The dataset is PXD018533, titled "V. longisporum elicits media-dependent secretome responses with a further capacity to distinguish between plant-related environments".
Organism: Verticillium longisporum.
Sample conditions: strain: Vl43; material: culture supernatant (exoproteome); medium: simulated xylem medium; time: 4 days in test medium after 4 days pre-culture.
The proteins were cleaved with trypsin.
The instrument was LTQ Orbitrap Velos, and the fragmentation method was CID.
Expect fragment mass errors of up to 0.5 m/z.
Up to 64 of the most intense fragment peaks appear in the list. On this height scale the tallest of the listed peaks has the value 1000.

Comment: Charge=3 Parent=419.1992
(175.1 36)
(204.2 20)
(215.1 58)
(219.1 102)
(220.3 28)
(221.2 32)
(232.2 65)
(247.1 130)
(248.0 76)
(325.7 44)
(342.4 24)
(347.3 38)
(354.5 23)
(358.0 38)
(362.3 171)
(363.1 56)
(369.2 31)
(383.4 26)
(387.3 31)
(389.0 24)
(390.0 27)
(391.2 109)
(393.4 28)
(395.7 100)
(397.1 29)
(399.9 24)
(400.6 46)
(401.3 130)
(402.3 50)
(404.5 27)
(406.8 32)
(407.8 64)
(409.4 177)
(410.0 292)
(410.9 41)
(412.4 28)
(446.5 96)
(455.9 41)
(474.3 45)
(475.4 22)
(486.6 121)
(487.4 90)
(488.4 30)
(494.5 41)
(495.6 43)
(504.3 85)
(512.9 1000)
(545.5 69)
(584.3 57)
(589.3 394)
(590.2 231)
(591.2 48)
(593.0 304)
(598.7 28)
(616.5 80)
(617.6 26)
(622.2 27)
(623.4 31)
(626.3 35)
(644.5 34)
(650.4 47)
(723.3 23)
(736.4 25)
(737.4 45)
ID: AC(+57.02)NEHVEQIR (prob. 99%)
Chemical formula: C50H82N18O18S; Calculated monoisotopic mass: 1254.5775 Da; Error: -1.4 ppm; Intensity explained: 31%; Backbone bonds with an ion: 5 of 9; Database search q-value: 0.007; Residues whose order the peaks leave open: N3-E4, V6-I9
Peak assignments:
175.1	y1+
232.2	b2+
391.2	y6++
395.7	y9+++
512.9	y8++
593.0	y9++
644.5	y5+